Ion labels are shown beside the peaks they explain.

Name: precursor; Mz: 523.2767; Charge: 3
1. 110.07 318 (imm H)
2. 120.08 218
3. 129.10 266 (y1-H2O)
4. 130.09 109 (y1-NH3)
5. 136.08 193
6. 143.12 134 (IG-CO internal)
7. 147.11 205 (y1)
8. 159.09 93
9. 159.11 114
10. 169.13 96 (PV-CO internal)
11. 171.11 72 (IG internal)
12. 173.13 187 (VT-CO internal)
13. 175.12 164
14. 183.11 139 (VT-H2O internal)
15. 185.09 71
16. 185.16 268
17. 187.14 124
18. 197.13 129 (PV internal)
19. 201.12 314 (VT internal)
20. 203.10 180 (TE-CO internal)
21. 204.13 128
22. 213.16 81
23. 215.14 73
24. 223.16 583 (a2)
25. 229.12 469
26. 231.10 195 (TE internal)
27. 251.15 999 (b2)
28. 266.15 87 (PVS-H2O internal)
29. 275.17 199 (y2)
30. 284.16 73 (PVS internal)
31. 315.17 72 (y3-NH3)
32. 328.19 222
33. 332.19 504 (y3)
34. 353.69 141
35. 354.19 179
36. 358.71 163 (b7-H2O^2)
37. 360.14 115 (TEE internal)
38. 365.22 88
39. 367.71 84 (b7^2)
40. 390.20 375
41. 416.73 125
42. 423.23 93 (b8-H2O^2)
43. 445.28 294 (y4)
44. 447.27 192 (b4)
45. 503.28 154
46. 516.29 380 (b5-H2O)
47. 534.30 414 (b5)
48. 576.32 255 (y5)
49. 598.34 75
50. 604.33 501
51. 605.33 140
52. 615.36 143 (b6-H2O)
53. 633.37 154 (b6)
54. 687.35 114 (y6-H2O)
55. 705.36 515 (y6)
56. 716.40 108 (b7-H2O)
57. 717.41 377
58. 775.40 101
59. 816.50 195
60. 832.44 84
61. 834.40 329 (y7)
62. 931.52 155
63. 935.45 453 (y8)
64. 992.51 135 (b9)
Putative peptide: HIPVSVTEEMIGQK
Reliability: 0.99
Alternative assignments: nothing close
PTMs: none; Molecular formula: C68H114N18O22S; Calculated monoisotopic mass: 1566.8076 Da; Error: +0.4 ppm; Explained intensity: 64%; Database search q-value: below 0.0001; From protein: Small ribosomal subunit protein uS19 (rpsS, A1B031); Protein's organism: Paracoccus denitrificans; Measured neutral mass: 1566.808 Da

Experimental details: The sample was taken from Paracoccus denitrificans SD1. The peptides result from digestion with trypsin. Spectra from Orbitrap Exploris 480, fragmentation method HCD.